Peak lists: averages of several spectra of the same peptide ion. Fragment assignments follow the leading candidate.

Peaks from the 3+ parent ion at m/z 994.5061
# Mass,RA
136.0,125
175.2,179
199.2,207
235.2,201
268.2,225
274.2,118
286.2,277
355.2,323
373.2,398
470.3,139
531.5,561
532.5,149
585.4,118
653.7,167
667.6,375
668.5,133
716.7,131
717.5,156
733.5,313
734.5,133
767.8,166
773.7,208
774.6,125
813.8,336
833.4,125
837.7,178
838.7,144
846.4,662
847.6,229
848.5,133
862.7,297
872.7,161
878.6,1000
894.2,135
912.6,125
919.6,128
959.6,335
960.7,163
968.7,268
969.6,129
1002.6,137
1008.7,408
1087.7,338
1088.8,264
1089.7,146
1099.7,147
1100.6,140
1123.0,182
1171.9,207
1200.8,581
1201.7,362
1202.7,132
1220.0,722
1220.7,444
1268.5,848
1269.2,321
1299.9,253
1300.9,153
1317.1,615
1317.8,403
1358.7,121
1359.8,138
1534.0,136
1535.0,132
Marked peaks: y_2 +VR 274.2 | y_3 +V 373.2 | y_5 +GT 531.5 | y_7 +SD 733.5 | y_8 +L 846.4 | y_9 +L 959.6 | y_20++ 1123.0 | y_21++ +P 1171.9 | y_22++ +P 1220.0 | y_22+++ 813.8 | y_23++ +P 1268.5 | y_24++ +P 1317.1 | y_24+++ 878.6 | y_3-H2O 355.2 | y_1 or b_2 175.2 | y_5 iso1 532.5 | y_7 iso1 734.5 | y_8 iso1 847.6 | y_9 iso1 960.7
Best match: SSSSPPPPHVVEDMPHVLQ(deam)LLSDGTVVR [99%]
Mods: deamidation on Q19
Chemical formula: C130H209N35O43S
Theoretical neutral mass: 2980.4964 Da
Backbone bonds with an ion: 11 of 27

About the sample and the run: The sample was prepared from Zea mays. Fragmentation was carried out by HCD. Fragment m/z values are accurate only to about 0.5.